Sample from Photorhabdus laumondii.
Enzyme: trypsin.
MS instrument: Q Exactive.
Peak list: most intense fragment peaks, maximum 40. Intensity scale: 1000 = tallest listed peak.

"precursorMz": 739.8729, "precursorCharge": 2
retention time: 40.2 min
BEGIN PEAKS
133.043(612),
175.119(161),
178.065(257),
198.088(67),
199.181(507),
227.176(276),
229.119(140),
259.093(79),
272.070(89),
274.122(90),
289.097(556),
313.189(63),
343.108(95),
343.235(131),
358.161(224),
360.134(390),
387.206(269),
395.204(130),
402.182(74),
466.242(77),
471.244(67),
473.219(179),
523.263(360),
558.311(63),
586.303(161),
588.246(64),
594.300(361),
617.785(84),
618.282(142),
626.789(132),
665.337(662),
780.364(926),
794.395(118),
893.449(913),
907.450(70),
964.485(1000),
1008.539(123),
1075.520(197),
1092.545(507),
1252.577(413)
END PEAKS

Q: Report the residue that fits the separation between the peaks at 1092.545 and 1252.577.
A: The two peaks differ by 160.032; this matches cysteine (C) with carbamidomethylation, residue mass 160.031.

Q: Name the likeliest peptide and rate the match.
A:
1. LLC[Carbamidomethyl]QALDAAGAGYR, very high

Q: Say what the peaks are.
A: 964.49: y10 | 780.36: y8 | 893.45: y9 | 665.34: y7 | 133.04: immonium C(cam) | 289.10: int C[Carbamidomethyl]Q | 199.18: a2 | 1092.55: y11 | 1252.58: y12 | 360.13: int C[Carbamidomethyl]QA | 594.30: y6 | 523.26: y5 | 227.18: b2 | 387.21: b3 | 1075.52: y11-17 | 473.22: int LC[Carbamidomethyl]QA | 175.12: y1 | 586.30: b5 | 618.28: y12-17^2 | 626.79: y12^2 | 395.20: y3 | 274.12: int LC[Carbamidomethyl] | 617.79: y12-18^2 | 466.24: y4 | 402.18: int LC[Carbamidomethyl]Q | 313.19: int QAL | 558.31: a5
Likely co-fragmented peptide: LDELLTSSNYPVK (2+), giving 229.12: b2 | 343.24: y3 | 358.16: b3 | 471.24: b4 | 794.40: y7 | 1008.54: y9